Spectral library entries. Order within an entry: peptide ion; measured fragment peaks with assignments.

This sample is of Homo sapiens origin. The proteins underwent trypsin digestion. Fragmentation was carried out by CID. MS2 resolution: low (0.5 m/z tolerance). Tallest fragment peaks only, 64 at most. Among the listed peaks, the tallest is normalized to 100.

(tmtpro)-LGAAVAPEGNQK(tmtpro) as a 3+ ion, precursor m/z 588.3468
MZ:227.07, i:3
MZ:284.09, i:3
MZ:347.17, i:3
MZ:358.71, i:16, id:b5++
MZ:359.17, i:4
MZ:375.68, i:2
MZ:394.20, i:16, id:b6++
MZ:394.76, i:3
MZ:398.16, i:4
MZ:403.23, i:7
MZ:403.72, i:4
MZ:451.29, i:29, id:y1+
MZ:452.29, i:4, id:y1+ M+1
MZ:475.29, i:3, id:b2+
MZ:479.75, i:7
MZ:480.23, i:24, id:y6-NH3++ or y6-H2O++
MZ:480.74, i:8
MZ:488.27, i:5
MZ:488.74, i:100, id:y6++
MZ:489.25, i:35
MZ:489.67, i:3
MZ:490.04, i:3
MZ:507.19, i:2
MZ:515.76, i:5
MZ:524.25, i:17, id:y7++
MZ:524.75, i:6
MZ:526.22, i:5
MZ:535.83, i:2, id:b9++
MZ:546.27, i:3, id:b3+
MZ:551.18, i:3
MZ:561.14, i:2
MZ:562.31, i:4, id:y2-NH3+
MZ:567.61, i:12
MZ:570.24, i:3
MZ:576.56, i:3
MZ:577.29, i:5
MZ:579.26, i:12, id:y2+
MZ:579.76, i:6
MZ:580.34, i:4
MZ:582.28, i:7
MZ:582.72, i:6
MZ:617.40, i:12, id:b4+
MZ:618.34, i:5, id:b4+ M+1
MZ:656.82, i:22, id:b11++
MZ:657.32, i:8
MZ:657.85, i:3
MZ:681.01, i:3
MZ:693.40, i:5, id:y3+
MZ:698.17, i:3
MZ:710.97, i:2
MZ:711.41, i:17
MZ:711.95, i:3
MZ:716.45, i:22, id:b5+
MZ:717.39, i:6, id:b5+ M+1
MZ:750.44, i:4, id:y4+
MZ:786.44, i:4
MZ:787.48, i:86, id:b6+
MZ:788.48, i:28, id:b6+ M+1
MZ:801.96, i:3
MZ:959.47, i:6
MZ:976.55, i:16, id:y6+
MZ:977.49, i:6, id:y6+ M+1
MZ:1013.55, i:3, id:b8+
MZ:1070.59, i:3, id:b9+
Probability correct: 0.99

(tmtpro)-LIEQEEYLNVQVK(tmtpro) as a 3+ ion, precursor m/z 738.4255
MZ:318.20, i:2
MZ:342.18, i:2
MZ:389.24, i:2
MZ:391.23, i:2
MZ:418.33, i:2, id:b1+
MZ:450.31, i:5
MZ:450.91, i:2
MZ:451.33, i:78, id:y1+
MZ:452.29, i:7, id:y1+ M+1
MZ:523.81, i:5, id:b6++
MZ:531.42, i:2, id:b2+
MZ:532.42, i:2
MZ:549.43, i:3
MZ:550.37, i:35, id:y2+
MZ:551.39, i:5, id:y2+ M+1
MZ:574.39, i:2
MZ:595.38, i:2
MZ:605.32, i:18, id:b7++
MZ:605.84, i:6
MZ:660.42, i:6
MZ:661.69, i:17, id:b8++
MZ:662.34, i:10
MZ:677.34, i:3
MZ:678.47, i:51, id:y3+
MZ:679.52, i:8, id:y3+ M+1
MZ:694.36, i:3
MZ:711.93, i:2
MZ:718.94, i:7, id:b9++
MZ:719.36, i:3
MZ:720.29, i:7
MZ:721.19, i:2
MZ:722.74, i:2
MZ:726.62, i:6
MZ:727.07, i:5
MZ:727.66, i:2
MZ:729.29, i:2
MZ:767.85, i:4
MZ:768.39, i:100, id:b10++
MZ:768.97, i:62
MZ:777.46, i:8
MZ:778.53, i:2
MZ:801.89, i:2
MZ:823.39, i:2
MZ:823.91, i:7
MZ:824.35, i:4
MZ:824.73, i:2
MZ:832.37, i:4, id:b11++
MZ:832.82, i:5
MZ:873.44, i:9
MZ:873.89, i:3
MZ:874.40, i:3
MZ:881.43, i:3
MZ:881.93, i:65, id:b12++
MZ:882.53, i:63
MZ:883.67, i:2
MZ:891.53, i:8, id:y5+
MZ:917.52, i:3, id:b5+
MZ:1046.60, i:9, id:b6+
MZ:1047.57, i:3, id:b6+ M+1
MZ:1209.64, i:8, id:b7+
MZ:1210.62, i:3, id:b7+ M+1
MZ:1322.73, i:8, id:b8+
MZ:1323.63, i:3, id:b8+ M+1
MZ:1536.85, i:2
Probability correct: 0.99